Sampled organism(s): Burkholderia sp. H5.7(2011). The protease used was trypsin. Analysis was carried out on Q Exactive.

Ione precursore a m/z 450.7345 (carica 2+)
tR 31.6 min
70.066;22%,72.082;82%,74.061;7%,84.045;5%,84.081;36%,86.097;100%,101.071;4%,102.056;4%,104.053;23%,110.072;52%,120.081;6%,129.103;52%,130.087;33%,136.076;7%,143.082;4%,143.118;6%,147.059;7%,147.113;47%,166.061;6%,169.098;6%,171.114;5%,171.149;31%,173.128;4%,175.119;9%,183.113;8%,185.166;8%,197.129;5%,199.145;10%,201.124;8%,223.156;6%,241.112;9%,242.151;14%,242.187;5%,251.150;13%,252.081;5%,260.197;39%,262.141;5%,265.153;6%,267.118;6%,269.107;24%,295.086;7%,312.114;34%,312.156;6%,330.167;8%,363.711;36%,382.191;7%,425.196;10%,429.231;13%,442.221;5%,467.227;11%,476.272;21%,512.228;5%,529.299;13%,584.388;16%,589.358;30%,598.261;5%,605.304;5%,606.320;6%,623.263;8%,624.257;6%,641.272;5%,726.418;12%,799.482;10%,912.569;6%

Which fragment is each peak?
147.113 y1 +K
260.197 y2 +L
476.272 y4 +SE
589.358 y5 +L
726.418 y6 +H
363.711 y6++
312.114 b2 +[Carbamyl]-MH
425.196 b3 +L
512.228 b4 +S
641.272 b5 +E
129.103 y1-H2O
130.087 y1-NH3
242.187 y2-H2O
623.263 b5-H2O
147.059 a1
442.221 prec-NH3++
173.128 LS-CO internal
183.113 LS-H2O internal
201.124 LS internal
223.156 HL-CO internal
251.150 HL internal
312.156 LSE-H2O internal
330.167 LSE internal
467.227 HLSE internal
84.045 imm E-H2O
84.081 imm K-NH3
86.097 imm L/I
102.056 imm E
104.053 imm M
110.072 imm H

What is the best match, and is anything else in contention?
[Carbamyl]-MHLSELK [85%]; none of these [15%]

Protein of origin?
Transcription termination factor Rho (rho, A0A081V4G5, Burkholderia cepacia), residues 1 to 7 (not unique: other genes encoding it, 1).

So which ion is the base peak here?
The ion observed at m/z 86.097 is imm L/I. It represents the immonium ion of leucine or isoleucine.

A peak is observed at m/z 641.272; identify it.
Peak m/z 641.272 -> b5: the first 5 residues (MHLSE), charge 1+.